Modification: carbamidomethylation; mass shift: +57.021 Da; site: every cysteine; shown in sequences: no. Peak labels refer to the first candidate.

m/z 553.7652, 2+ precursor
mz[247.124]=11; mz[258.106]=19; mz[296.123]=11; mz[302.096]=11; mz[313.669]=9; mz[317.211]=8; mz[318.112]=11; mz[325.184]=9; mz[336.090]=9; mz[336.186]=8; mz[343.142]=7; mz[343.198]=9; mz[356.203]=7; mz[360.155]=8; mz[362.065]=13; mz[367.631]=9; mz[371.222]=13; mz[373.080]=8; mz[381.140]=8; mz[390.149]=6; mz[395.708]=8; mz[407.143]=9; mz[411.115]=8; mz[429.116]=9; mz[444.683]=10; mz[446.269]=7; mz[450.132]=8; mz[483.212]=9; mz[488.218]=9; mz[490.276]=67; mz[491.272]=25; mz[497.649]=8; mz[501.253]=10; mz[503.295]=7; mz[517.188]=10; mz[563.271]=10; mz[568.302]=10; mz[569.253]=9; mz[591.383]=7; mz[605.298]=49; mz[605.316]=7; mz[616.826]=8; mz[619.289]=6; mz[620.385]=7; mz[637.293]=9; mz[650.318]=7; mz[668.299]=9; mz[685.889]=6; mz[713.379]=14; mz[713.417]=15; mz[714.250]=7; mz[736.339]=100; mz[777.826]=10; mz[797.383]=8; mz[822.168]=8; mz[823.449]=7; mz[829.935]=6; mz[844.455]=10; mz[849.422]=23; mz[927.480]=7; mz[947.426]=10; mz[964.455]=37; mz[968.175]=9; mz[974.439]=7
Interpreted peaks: y4 = 490.276, y5 = 605.298, y6 = 736.339, y7 = 849.422, y8 = 964.455, b3 = 258.106, y8-NH3 = 947.426, internal-DIM = 360.155
Peptide matches: {"AADIMDAMLR": "99%"}
PTMs: none; Chemical formula: C45H79N13O15S2; Mass error: -9.2 ppm; Cleavages seen: 5 of 9; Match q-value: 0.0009; Measured neutral mass: 1105.516 Da

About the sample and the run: Conditions of this sample: organism: Macaca fascicularis; material: sperm. Enzymatic digestion was performed using trypsin. Spectrometer: timsTOF Pro.